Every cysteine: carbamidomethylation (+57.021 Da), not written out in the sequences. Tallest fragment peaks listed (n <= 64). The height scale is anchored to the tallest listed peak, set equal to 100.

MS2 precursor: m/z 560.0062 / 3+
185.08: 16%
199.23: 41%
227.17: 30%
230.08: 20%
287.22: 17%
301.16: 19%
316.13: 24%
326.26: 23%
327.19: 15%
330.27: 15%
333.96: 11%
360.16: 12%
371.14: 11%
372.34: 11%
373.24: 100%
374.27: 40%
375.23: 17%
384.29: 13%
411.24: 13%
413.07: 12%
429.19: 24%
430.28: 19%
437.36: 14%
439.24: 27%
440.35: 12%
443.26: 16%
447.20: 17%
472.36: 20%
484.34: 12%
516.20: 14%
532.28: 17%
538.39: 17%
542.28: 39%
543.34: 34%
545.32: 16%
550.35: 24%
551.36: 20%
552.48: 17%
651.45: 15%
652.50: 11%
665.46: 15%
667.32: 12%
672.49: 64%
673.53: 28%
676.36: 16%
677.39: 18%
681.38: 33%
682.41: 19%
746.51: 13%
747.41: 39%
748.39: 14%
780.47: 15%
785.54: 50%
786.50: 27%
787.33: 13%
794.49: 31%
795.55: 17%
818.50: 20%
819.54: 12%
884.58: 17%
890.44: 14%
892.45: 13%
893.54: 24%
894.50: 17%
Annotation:
  373.24 y3 +PEK
  472.36 y4 +V
  672.49 y6 +IS
  785.54 y7 +I
  884.58 y8 +V
  443.26 y8²⁺
  227.17 b2 +LL
  681.38 b6
  794.49 b7 +L
  893.54 b8 +V
  447.20 b8²⁺
  542.28 y5-NH3
  199.23 a2
  673.53 y6 13C
  682.41 b6 13C
  786.50 y7 13C
  795.55 b7 13C
  894.50 b8 13C
First choice: LLEPVELVIISVPEK
Estimated probability: 0.99
Mods: none
Formula: C79H136N16O23
Calculated mass: 1676.9964 Da
Backbone bonds with an ion: 7 of 14
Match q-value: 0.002
Neutral mass: 1676.997 Da
Order not shown by the fragments: E3-E6, I10-S11, P13-K15

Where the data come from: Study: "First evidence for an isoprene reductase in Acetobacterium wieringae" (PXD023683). An anaerobic enrichment culture dominated by Acetobacterium wieringae (with a minor Comamonas sp.) was grown on H2/bicarbonate with or without isoprene to find proteins involved in isoprene reduction to methylbutene. Label-free comparative metaproteomics of replicate cultures from both conditions was combined with metagenome-assembled genomes. Pooled cell aggregates bead-beaten, 30 kDa filter washed, FASP with DTT/iodoacetamide and trypsin; nanoLC C18 30 min gradient, Orbitrap Fusion Lumos positive ESI data-dependent acquisition, label-free. Cleaved with trypsin. Fragmentation by HCD; spectra measured on Orbitrap Fusion Lumos. Low-resolution MS/MS; allow 0.5 m/z on fragment masses.